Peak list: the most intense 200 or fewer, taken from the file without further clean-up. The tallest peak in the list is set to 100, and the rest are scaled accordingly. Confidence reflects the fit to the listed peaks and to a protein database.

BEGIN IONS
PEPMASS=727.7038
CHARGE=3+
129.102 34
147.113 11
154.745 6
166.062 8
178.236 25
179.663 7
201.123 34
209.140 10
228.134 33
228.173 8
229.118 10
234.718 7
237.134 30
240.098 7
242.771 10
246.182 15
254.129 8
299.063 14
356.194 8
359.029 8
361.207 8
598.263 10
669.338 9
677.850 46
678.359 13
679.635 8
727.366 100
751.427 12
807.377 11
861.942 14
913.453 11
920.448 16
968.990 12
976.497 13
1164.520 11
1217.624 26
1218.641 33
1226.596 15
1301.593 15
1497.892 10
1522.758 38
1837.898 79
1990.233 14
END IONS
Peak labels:
  129.102 y1-H2O
  228.134 b2
  246.182 y2
  1301.593 y11
  968.990 y17-NH3++
  147.113 y1
  913.453 y16++
  807.377 y14++
  1164.520 y10
  356.194 b3
  361.207 y3
Likeliest peptide: VQQIVAQLHC[Carbamidomethyl]ENISEADVK (good, 90%)
Chemical formula: C92H153N27O32S | Monoisotopic mass: 2180.0896 Da | Intensity explained: 21% | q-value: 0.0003 | Taxon: Trichoplusia ni | Precursor neutral mass: 2180.090 Da | Stretches of unproven order: V1-Q2, I4-V5, A6-L8, C10-A16

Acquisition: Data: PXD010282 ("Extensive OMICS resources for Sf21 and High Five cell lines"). The study's record names Spodoptera frugiperda and Trichoplusia ni. Experimental condition: strain: High Five; material: cells; extract: tryptic peptides, high pH reversed-phase prefractionated; method: MaxQuant Andromeda peak list, HCD FTMS. The proteins had been digested by trypsin. Fragment m/z values are singly charged equivalents where a charge could be assigned, and as recorded otherwise.